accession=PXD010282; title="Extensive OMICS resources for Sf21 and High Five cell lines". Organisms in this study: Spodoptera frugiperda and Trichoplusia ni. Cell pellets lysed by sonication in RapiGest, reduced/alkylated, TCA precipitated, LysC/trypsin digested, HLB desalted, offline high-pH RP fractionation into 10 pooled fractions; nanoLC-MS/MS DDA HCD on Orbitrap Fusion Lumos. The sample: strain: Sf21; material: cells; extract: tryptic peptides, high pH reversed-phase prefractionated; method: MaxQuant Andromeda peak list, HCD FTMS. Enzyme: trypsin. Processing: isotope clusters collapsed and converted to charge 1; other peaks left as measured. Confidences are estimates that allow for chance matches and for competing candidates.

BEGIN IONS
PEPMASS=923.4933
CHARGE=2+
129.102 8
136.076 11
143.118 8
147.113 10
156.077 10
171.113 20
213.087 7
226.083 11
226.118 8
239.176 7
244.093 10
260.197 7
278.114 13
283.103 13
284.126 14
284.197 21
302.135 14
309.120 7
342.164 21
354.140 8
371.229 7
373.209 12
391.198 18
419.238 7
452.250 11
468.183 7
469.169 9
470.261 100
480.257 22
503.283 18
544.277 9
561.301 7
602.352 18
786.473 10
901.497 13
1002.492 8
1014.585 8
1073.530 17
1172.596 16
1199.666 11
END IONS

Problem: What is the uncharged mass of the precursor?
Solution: 1844.972 Da, the result of (m/z minus 1.00728) times 2.

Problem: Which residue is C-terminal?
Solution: K = lysine.

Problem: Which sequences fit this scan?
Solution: AVIYNIVATC(+57.02)LGTPPEK
Confidence: firm, 99%

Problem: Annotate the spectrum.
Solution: 470.261 is y4, 284.197 is b3, 171.113 is b2, 391.198 is IYN internal, 1073.530 is y10, 1172.596 is y11, 278.114 is YN internal, 373.209 is y3, 452.250 is y4-H2O, 136.076 is Imm-Y, 147.113 is y1, 544.277 is b5-NH3, 143.118 is a2, 1002.492 is y9, 129.102 is y1-H2O, 561.301 is b5

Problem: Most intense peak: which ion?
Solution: Identity of m/z 470.261: y4 - the last 4 residues (PPEK), charge 1+.

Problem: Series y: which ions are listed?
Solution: y1, y3, y4, y9, y10 and y11.

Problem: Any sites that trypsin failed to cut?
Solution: None were missed.

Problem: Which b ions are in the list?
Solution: b2, b3 and b5.